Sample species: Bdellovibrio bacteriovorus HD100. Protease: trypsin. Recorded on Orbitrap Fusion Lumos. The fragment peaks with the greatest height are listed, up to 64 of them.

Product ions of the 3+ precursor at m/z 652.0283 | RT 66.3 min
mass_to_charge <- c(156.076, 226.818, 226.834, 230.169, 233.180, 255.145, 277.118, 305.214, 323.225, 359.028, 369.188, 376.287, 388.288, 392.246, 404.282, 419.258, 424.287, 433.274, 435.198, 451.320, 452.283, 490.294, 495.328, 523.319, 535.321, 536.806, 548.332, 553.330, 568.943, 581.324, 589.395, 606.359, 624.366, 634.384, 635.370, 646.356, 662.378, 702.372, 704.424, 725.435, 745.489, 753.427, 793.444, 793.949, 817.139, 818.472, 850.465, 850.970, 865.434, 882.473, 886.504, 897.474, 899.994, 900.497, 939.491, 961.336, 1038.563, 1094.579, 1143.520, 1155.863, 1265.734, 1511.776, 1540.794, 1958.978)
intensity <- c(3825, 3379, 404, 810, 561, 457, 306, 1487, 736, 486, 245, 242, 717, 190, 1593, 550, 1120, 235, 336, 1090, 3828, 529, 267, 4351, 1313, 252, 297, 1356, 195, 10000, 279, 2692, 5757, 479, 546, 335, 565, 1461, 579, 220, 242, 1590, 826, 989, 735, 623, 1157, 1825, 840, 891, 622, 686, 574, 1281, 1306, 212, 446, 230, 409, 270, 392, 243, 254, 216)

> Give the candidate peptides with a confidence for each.
(tmtpro)-VMAFEGVK(tmtpro)DNVH
Assignment confidence: 0.99

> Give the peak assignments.
156.076 y1
255.145 y2
305.214 intact tag
369.188 y3
376.287 a1
404.282 b1
535.321 b2
536.806 y7(2+)
589.395 internal-GVK(tmtpro)
606.359 b3
646.356 precursor-17(3+)
662.378 internal-K(tmtpro)DN
704.424 internal-GVK(tmtpro)D
725.435 a4
753.427 b4
793.444 b9(2+)
793.949 b9(2+) 13C
850.465 b10(2+)
850.970 b10(2+) 13C
882.473 b5
899.994 b11(2+)
939.491 b6
1038.563 b7

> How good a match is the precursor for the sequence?
Calculated m/z: 652.0286; error: -0.4 ppm.